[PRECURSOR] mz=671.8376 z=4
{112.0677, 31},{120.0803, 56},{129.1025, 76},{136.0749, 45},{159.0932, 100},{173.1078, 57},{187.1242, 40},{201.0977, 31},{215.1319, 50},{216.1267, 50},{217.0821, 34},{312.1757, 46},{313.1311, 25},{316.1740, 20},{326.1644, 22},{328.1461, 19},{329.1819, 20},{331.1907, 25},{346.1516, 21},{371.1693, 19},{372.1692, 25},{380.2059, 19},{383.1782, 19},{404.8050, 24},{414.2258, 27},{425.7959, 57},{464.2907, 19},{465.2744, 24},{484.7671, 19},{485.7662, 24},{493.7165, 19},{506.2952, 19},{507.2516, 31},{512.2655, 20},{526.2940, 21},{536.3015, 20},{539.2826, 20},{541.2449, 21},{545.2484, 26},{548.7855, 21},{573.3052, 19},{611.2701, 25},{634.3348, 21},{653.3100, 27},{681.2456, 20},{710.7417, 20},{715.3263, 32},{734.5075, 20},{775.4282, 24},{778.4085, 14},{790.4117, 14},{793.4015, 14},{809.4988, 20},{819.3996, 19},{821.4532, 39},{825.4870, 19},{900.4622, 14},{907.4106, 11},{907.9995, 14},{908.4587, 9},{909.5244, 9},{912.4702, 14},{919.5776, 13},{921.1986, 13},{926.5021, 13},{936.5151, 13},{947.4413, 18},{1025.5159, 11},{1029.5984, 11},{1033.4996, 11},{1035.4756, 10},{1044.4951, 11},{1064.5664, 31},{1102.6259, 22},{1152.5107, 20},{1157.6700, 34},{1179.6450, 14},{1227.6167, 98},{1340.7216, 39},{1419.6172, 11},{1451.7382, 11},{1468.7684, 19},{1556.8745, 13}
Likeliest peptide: GNWAEITDEISKIYQDNQYKIR, probability 90%
Monoisotopic mass: 2683.3242 Da
Matched intensity: 21%
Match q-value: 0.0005
Protein's organism: Corynebacterium glutamicum
Measured neutral mass: 2683.321 Da
Ion assignments: imm Y (136.0749), imm W (159.0932), b6-H2O (653.3100), y12^2 (778.4085), y6 (821.4532), b18-H2O^2 (1044.4951), y8 (1064.5664), y9 (1227.6167), y10 (1340.7216), y11-NH3 (1451.7382), y11 (1468.7684)

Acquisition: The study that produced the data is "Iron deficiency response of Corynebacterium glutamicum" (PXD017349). Sample organism: Corynebacterium glutamicum ATCC 13032. Conditions of this sample: strain: ATCC 13032; genotype: wild type; material: cells; medium: glucose minimal medium; time: late exponential phase; treatment: regular iron; dose: 36 µM iron. Peptides were generated by digestion with trypsin. Tandem mass spectra were obtained on TripleTOF 6600.